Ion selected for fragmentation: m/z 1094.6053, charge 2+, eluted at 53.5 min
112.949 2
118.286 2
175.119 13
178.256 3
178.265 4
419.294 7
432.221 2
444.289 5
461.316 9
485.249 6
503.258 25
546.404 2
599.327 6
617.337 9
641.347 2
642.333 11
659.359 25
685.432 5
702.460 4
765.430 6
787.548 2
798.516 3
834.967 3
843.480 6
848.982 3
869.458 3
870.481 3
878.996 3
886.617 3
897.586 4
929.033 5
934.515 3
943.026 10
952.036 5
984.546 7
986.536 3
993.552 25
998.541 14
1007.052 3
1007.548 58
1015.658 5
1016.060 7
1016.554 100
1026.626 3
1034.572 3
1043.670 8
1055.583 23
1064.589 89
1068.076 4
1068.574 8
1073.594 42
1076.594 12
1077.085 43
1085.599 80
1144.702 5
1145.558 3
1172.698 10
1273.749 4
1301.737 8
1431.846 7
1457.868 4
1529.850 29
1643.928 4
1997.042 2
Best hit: [TMTpro]-RIQLVEEELDRAQER (prob. 99%)
Calculated monoisotopic mass: 2187.1932 Da
Share of listed intensity explained: 44%
Backbone bonds with an ion: 10 of 14
Annotation: y1 175.119; y3 432.221; y4 503.258; y5 659.359; y9 1145.558; b1 461.316; b3 702.460; b7 1172.698; b8 1301.737; b10 1529.850; b10²⁺ 765.430; b11²⁺ 843.480; b12²⁺ 878.996; b13²⁺ 943.026; b14²⁺ 1007.548; y4-H2O 485.249; y5-H2O 641.347; y5-NH3 642.333; y7-H2O 869.458; b3-NH3 685.432; b4-NH3 798.516; b5-NH3 897.586; b6-NH3 1026.626; b11-NH3²⁺ 834.967; b12-NH3²⁺ 870.481; b13-NH3²⁺ 934.515; b14-H2O²⁺ 998.541; a2 546.404; a7 1144.702; a8 1273.749; prec-H2O²⁺ 1085.599

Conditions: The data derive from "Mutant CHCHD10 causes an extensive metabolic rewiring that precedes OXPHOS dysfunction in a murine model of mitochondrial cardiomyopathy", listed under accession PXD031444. The sample was sourced from Mus musculus. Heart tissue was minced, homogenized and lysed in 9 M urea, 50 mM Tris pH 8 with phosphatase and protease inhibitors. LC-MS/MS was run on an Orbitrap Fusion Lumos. Recorded for this sample: material: heart. Proteins were proteolysed with trypsin. Acquisition: HCD on Orbitrap Fusion Lumos.